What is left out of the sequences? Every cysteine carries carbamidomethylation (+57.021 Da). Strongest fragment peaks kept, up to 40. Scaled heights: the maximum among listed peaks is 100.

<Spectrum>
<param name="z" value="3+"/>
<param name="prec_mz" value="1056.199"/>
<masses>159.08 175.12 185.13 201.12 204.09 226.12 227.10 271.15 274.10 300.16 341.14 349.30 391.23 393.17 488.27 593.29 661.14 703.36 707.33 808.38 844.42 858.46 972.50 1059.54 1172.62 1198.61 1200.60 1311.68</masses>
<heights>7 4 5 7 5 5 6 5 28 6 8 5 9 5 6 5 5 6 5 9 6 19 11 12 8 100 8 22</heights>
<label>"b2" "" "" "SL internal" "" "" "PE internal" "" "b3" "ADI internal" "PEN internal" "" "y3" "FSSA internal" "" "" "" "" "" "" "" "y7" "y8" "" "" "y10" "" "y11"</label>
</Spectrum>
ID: SADIFSSASLAVEYVDSLLPENPLQEPFK
Confidence: 0.90
Chemical formula: C144H220N32O48
Theoretical neutral mass: 3165.5758 Da
Explained intensity: 70%
Bond coverage: 7 of 28
Order not fixed by the main ion series: S1-A2, I4-L18, P20-E21, P23-E26, P27-K29

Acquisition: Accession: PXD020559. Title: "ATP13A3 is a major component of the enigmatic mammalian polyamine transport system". The analysed material came from Cricetulus griseus. Protease used: trypsin. The peptides were measured on Q Exactive HF. These are deconvoluted peaks, so an ion of higher charge, the precursor included, can appear at its 1+ m/z.